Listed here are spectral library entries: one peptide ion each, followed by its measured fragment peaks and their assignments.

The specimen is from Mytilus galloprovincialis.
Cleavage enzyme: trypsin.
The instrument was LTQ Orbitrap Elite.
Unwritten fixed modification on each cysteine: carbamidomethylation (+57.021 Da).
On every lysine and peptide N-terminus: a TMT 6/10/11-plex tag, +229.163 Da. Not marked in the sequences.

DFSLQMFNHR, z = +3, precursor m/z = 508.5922
ion 101.071: 13 imm. Q,
ion 110.071: 57 imm. H,
ion 117.549: 6,
ion 120.081: 41 imm. F,
ion 121.758: 7,
ion 168.583: 8,
ion 175.119: 13 y1,
ion 180.683: 8,
ion 211.117: 7,
ion 218.599: 7,
ion 221.097: 7,
ion 230.171: 21 whole tag,
ion 234.018: 7,
ion 247.757: 7,
ion 248.253: 7,
ion 253.242: 36,
ion 257.256: 37,
ion 259.275: 46,
ion 261.268: 50,
ion 275.979: 8,
ion 284.417: 8,
ion 295.151: 10 y2-NH3,
ion 316.443: 8,
ion 323.253: 10,
ion 324.526: 8,
ion 336.303: 9,
ion 345.197: 35 b1,
ion 349.453: 8,
ion 354.403: 10,
ion 376.276: 15,
ion 399.390: 8,
ion 409.194: 11 y3-NH3,
ion 413.573: 8,
ion 421.245: 10,
ion 424.550: 8,
ion 426.221: 18 y3,
ion 464.270: 16 a2,
ion 482.826: 9,
ion 492.265: 27 b2,
ion 494.640: 11,
ion 530.350: 19,
ion 537.979: 9,
ion 551.302: 28 a3,
ion 561.287: 21 b3-H2O,
ion 573.289: 21 y4,
ion 579.299: 100 b3,
ion 664.387: 21,
ion 693.385: 18,
ion 693.596: 15,
ion 704.332: 43 y5,
ion 757.731: 14,
ion 765.466: 11,
ion 788.233: 10,
ion 803.236: 10,
ion 814.375: 13,
ion 815.358: 25 y6-NH3,
ion 832.390: 15 y6,
ion 839.899: 12,
ion 951.589: 12,
ion 977.813: 18,
ion 1023.564: 13,
ion 1145.562: 13,
ion 1161.024: 14,
ion 1415.378: 15
Match probability: 99%

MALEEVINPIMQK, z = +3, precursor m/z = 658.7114
ion 102.055: 7 imm. E,
ion 102.998: 5,
ion 120.081: 4,
ion 136.076: 5,
ion 183.150: 9,
ion 230.170: 22 whole tag,
ion 246.274: 5,
ion 247.108: 7,
ion 249.465: 4,
ion 251.247: 15,
ion 252.306: 5,
ion 255.261: 15,
ion 257.256: 17,
ion 259.275: 24,
ion 286.606: 4,
ion 308.338: 5,
ion 315.261: 11,
ion 324.668: 4,
ion 343.256: 9,
ion 358.570: 4,
ion 376.277: 7 y1,
ion 401.743: 4,
ion 408.472: 5,
ion 432.252: 6 b2,
ion 490.322: 5,
ion 500.575: 5,
ion 504.337: 12 y2,
ion 545.334: 9 b3,
ion 559.345: 55,
ion 585.290: 5,
ion 601.505: 5,
ion 615.133: 4,
ion 618.232: 6,
ion 629.087: 6,
ion 635.377: 34 y3,
ion 646.379: 7 a4,
ion 674.377: 29 b4,
ion 683.346: 5,
ion 748.464: 9 y4,
ion 758.438: 5,
ion 768.618: 8,
ion 775.423: 10 a5,
ion 775.485: 5,
ion 803.419: 100 b5,
ion 845.515: 14 y5,
ion 902.486: 40 b6,
ion 1000.443: 6,
ion 1015.573: 11 b7,
ion 1054.988: 7,
ion 1085.085: 7,
ion 1089.682: 7,
ion 1114.371: 6,
ion 1165.594: 8,
ion 1199.721: 6,
ion 1236.647: 6,
ion 1295.140: 8,
ion 1316.634: 6,
ion 1384.849: 7,
ion 1416.769: 7,
ion 1482.373: 7,
ion 1652.254: 8,
ion 1696.137: 10,
ion 1775.285: 8,
ion 1925.600: 8
Match probability: 99%

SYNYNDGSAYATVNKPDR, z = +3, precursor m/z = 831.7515
ion 110.109: 9,
ion 125.889: 10,
ion 136.076: 61 imm. Y,
ion 175.118: 24 y1,
ion 190.469: 9,
ion 204.235: 9,
ion 230.170: 50 whole tag,
ion 253.242: 70,
ion 253.254: 9,
ion 255.261: 77,
ion 259.274: 100,
ion 273.120: 10 y2-NH3,
ion 286.444: 10,
ion 317.203: 10 b1,
ion 387.196: 13 y3,
ion 452.268: 16 a2,
ion 480.265: 13 b2,
ion 521.740: 9,
ion 548.043: 9,
ion 550.963: 9,
ion 562.333: 10,
ion 590.763: 13,
ion 594.308: 48 b3,
ion 729.376: 14 a4,
ion 743.331: 9,
ion 757.368: 9 b4,
ion 827.550: 9,
ion 841.474: 11 y5-NH3,
ion 842.531: 11,
ion 858.496: 16 y5,
ion 871.415: 17 b5,
ion 873.469: 10,
ion 925.390: 9,
ion 928.852: 13,
ion 986.435: 27 b6,
ion 1020.392: 10,
ion 1041.568: 11,
ion 1045.693: 11,
ion 1058.607: 18 y7,
ion 1129.652: 39 y8,
ion 1130.484: 18 b8,
ion 1148.540: 10,
ion 1190.983: 12,
ion 1201.521: 39 b9,
ion 1230.230: 13,
ion 1245.288: 11,
ion 1267.563: 11,
ion 1285.969: 11,
ion 1289.880: 11,
ion 1292.720: 11 y9,
ion 1363.728: 13 y10,
ion 1388.555: 15,
ion 1394.000: 12,
ion 1408.322: 11,
ion 1427.466: 11,
ion 1428.271: 14,
ion 1456.939: 12,
ion 1517.941: 11,
ion 1553.706: 13,
ion 1568.311: 16,
ion 1612.364: 13,
ion 1648.987: 13,
ion 1704.735: 14,
ion 1980.388: 16
Match probability: 99%

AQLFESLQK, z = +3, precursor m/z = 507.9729
ion 101.070: 4 imm. Q,
ion 102.055: 10 imm. E,
ion 120.081: 72 imm. F,
ion 173.128: 10,
ion 230.170: 20 whole tag,
ion 253.242: 25,
ion 257.255: 22,
ion 259.275: 24,
ion 261.269: 32,
ion 277.119: 4 int. FE,
ion 301.207: 14 b1,
ion 318.234: 5,
ion 376.276: 46 y1,
ion 401.272: 10 a2,
ion 429.266: 95 b2,
ion 486.324: 4 y2-H2O,
ion 487.307: 26 y2-NH3,
ion 504.335: 66 y2,
ion 514.356: 29 a3,
ion 542.351: 100 b3,
ion 617.419: 11 y3,
ion 661.424: 11 a4,
ion 689.419: 45 b4,
ion 704.451: 12 y4,
ion 790.469: 7 a5,
ion 818.461: 31 b5,
ion 833.495: 6 y5,
ion 887.483: 20 b6-H2O,
ion 905.493: 12 b6
Match probability: 99%